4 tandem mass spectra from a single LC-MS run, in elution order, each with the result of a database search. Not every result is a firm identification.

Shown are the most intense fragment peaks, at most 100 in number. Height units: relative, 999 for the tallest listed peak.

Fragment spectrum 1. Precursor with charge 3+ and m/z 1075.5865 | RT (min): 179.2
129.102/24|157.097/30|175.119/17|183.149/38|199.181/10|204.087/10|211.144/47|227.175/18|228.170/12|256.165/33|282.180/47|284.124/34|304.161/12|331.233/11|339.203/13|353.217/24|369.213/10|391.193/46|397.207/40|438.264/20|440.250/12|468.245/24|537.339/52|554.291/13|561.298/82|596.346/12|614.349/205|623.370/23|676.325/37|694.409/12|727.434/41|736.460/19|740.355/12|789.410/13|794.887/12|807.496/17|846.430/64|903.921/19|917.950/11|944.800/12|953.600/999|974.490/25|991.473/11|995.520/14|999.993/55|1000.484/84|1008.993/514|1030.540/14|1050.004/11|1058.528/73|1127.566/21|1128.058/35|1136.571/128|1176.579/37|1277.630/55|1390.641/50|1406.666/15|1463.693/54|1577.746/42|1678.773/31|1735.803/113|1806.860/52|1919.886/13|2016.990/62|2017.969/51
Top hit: none found
Neutral mass: 3223.738 Da

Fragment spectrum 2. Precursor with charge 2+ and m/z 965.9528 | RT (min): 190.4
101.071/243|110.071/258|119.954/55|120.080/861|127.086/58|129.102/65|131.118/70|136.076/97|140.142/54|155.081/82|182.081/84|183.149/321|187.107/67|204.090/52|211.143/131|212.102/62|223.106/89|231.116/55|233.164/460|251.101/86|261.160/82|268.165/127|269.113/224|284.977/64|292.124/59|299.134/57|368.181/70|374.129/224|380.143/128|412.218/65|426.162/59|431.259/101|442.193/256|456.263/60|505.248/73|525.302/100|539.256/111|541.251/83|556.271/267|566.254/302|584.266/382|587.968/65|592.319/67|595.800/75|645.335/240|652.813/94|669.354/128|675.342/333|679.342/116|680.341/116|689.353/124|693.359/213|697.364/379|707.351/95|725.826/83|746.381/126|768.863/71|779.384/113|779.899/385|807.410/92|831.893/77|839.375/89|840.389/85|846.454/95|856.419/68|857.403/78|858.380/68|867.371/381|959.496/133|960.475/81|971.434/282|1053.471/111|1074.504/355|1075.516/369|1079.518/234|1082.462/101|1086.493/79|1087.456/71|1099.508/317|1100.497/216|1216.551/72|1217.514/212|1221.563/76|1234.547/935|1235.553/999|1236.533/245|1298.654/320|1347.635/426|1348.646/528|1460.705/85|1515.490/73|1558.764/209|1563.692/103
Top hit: GDSGGPLLC[Carbamidomethyl]NN[Deamidated]VAHGIVSY (uncertain); or GDSGGPLLC[Carbamidomethyl]N[Deamidated]NVAHGIVSY (uncertain)
Too few site-determining ions to place the modification firmly.
Neutral mass: 1929.891 Da
Assigned peaks, assuming the first: y1 182.081; y2 269.113; y3 368.181; y6 675.342; y7 746.381; y9 960.475; y10 1074.504; y11 1234.547; y12 1347.635; y13 1460.705; y14++ 779.384; b5 374.129; b7 584.266; b8 697.364; b10 971.434; b15++ 725.826; b16 1563.692; b17++ 831.893; y2-H2O 251.101; y11-H2O 1216.551; y11-NH3 1217.514; b7-H2O 566.254; b8-H2O 679.342; b9-H2O 839.375; a7 556.271; a8 669.354; internal-GGP 212.102; internal-GPL 268.165; internal-SGGP 299.134; imm H 110.071; imm Y 136.076; y10 isotope 1075.516; y11 isotope 1235.553; y12 isotope 1348.646

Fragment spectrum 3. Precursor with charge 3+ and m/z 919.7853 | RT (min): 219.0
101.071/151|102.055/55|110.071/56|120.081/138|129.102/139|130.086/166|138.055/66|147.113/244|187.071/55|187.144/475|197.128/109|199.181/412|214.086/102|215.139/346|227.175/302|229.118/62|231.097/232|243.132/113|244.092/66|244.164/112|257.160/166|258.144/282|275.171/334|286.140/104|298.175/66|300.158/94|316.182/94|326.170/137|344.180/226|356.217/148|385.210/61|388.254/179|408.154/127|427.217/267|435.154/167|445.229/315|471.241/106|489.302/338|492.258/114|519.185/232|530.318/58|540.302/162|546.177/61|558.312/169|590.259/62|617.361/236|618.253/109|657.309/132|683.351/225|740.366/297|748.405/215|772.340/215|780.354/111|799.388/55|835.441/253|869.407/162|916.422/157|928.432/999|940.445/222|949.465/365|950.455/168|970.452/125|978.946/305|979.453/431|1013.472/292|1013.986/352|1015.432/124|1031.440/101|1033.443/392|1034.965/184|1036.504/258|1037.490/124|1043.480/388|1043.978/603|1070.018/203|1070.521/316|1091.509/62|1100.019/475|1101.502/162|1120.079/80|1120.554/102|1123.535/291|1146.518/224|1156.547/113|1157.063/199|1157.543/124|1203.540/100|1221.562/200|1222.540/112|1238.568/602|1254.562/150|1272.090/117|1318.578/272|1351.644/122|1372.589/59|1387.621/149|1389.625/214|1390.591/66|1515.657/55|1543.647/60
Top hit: TLTEILETPATAQQEVDHATDMVSR picked at isotope +1 (probable)
Modifications: none; Elemental formula: C115H190N32O44S; Bonds covered: 12 of 24; Neutral mass: 2756.334 Da (M+1 peak)
Assigned peaks: y4 492.258; y8 916.422; y9 1031.440; y12 1387.621; y13 1515.657; y17++ 928.432; y18++ 978.946; y19++ 1043.480; y20++ 1100.019; y21++ 1156.547; b2 215.139; b3 316.182; b4 445.229; b5 558.312; y5-NH3 590.259; y18-NH3++ 970.452; y19-NH3++ 1034.965; y20-NH3++ 1091.509; b2-H2O 197.128; b3-H2O 298.175; b4-H2O 427.217; b5-H2O 540.302; a2 187.144; a5 530.318; internal-LTE-H2O 326.170; internal-LTE 344.180; internal-EIL 356.217; imm Q 101.071; imm E 102.055; imm H 110.071; y18++ isotope 979.453; y19++ isotope 1043.978

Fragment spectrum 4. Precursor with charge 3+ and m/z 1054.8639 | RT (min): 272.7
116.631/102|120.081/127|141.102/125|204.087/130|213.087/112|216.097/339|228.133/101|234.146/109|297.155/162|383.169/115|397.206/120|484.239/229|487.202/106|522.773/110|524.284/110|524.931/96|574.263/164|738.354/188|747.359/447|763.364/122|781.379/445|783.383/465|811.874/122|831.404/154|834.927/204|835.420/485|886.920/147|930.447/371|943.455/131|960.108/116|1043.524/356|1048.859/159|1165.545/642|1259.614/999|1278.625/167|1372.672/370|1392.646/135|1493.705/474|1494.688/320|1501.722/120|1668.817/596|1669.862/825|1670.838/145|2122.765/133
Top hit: ASSHPLSTPASEINTPAQISELFDAISYSK picked at isotope +1 (probable)
Modifications: none; Elemental formula: C139H217N35O49; Bonds covered: 16 of 29; Neutral mass: 3161.570 Da (M+1 peak)
Assigned peaks: y2 234.146; y3 397.206; y4 484.239; y7 783.383; y8 930.447; y9 1043.524; y11 1259.614; y12 1372.672; y15 1668.817; y15++ 834.927; b4 383.169; b6++ 297.155; b8 781.379; b12 1165.545; b13 1278.625; b14 1392.646; b15 1493.705; b15++ 747.359; b17++ 831.404; b8-H2O 763.364; b12-H2O++ 574.263; b15-H2O++ 738.354; b18-NH3++ 886.920; b19-NH3++ 943.455; precursor-NH3+++ 1048.859; internal-NT 216.097; internal-IN 228.133; imm F 120.081

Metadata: Sampled organism(s): Homo sapiens. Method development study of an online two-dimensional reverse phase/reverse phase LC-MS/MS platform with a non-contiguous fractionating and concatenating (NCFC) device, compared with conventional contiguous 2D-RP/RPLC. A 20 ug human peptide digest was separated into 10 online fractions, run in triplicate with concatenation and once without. Fragmentation was carried out by HCD.